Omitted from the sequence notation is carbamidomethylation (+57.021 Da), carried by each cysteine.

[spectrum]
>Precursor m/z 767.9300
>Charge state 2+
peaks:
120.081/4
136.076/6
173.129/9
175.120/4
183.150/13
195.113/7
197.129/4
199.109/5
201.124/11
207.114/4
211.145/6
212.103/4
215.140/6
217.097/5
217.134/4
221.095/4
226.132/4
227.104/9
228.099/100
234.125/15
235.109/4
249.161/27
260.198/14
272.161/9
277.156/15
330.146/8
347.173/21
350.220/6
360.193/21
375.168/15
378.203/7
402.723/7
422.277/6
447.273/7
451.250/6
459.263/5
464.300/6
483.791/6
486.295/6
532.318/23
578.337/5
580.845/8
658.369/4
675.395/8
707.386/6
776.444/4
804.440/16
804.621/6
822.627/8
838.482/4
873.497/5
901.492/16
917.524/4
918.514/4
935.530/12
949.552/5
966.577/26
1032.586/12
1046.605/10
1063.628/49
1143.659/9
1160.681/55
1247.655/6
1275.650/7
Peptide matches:
1. (+42.01)-ANFPPPIRNPEIK - 99%
Monoisotopic mass: 1533.8304 Da
Intensity explained: 58%
Backbone bonds with an ion: 6 of 12
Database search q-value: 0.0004
Organism: Mytilus galloprovincialis
Precursor neutral mass: 1533.845 Da
Explained peaks: 120.081 is imm(F), 183.150 is int PI-CO, 195.113 is int PP, 199.109 is int PE-CO, 211.145 is int PI, 212.103 is int NP, 227.104 is int PE, 228.099 is b2, 260.198 is y2, 347.173 is a3, 375.168 is b3, 464.300 is int PPIR, 483.791 is y8²⁺, 486.295 is y4, 532.318 is y9²⁺, 580.845 is y10²⁺, 675.395 is int PPPIRN, 707.386 is int PIRNPE, 949.552 is y8-NH3, 966.577 is y8, 1046.605 is y9-NH3, 1063.628 is y9, 1143.659 is y10-NH3, 1160.681 is y10, 1247.655 is a11, 1275.650 is b11

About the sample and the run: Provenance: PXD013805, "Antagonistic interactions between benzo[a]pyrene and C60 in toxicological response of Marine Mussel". Taxonomy: Mytilus galloprovincialis. Sample conditions: material: digestive gland. Digestion of the proteins employed trypsin. The measurements were made on LTQ Orbitrap Velos.